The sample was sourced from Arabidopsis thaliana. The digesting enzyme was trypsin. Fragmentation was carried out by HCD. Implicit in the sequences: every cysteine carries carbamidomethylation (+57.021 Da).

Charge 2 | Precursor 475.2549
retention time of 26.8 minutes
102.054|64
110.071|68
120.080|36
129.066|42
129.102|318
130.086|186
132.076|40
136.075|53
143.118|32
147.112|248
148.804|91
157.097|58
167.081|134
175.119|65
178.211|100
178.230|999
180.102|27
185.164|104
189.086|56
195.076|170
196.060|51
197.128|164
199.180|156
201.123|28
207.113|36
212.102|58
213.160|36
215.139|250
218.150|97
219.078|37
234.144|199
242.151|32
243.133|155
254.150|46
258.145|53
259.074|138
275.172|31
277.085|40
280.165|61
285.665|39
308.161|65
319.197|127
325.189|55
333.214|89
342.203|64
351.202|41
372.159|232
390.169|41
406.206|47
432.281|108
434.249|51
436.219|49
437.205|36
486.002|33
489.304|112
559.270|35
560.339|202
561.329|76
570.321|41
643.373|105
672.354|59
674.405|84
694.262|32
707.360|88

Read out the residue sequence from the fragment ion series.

Precursor m/z 475.2549, charge 2+, neutral mass 948.495 Da.

Series: y; read from: C-terminus; start: water plus a proton (19.018):
y1 147.112: +128.094 = K
y2 218.150: +71.038 = A
y3 319.197: +101.047 = T
y4 432.281: +113.084 = L/I
y5 489.304: +57.023 = G
y6 560.339: +71.035 = A
The gap from the last y ion to the whole peptide (MH+) is 389.16, which corresponds to an unassigned stretch

b ladder (N-terminus first), start = proton (1.007):
b2 243.133: +242.126 = a mass that would fit E + L/I, or K + N
b3 390.169: +147.036 = M(+15.99)

Result: (242.126 Da)M[+15.9949]AGLTAK, incomplete where a mass is shown. I and L are not distinguished.

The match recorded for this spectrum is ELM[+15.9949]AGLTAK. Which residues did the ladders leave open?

- EL: calculated 242.127, observed 242.126
Calculated mass 948.495 Da; observed 948.495 Da.

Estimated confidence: 0.99
Ions assigned: 147.112 = y1, 218.150 = y2, 319.197 = y3, 432.281 = y4, 489.304 = y5, 560.339 = y6, 243.133 = b2, 390.169 = b3, 129.102 = y1-H2O, 130.086 = y1-NH3, 201.123 = y2-NH3, 643.373 = y7-CH4SO, 372.159 = b3-H2O, 102.054 = a1, 215.139 = a2, 242.151 = internal-AGL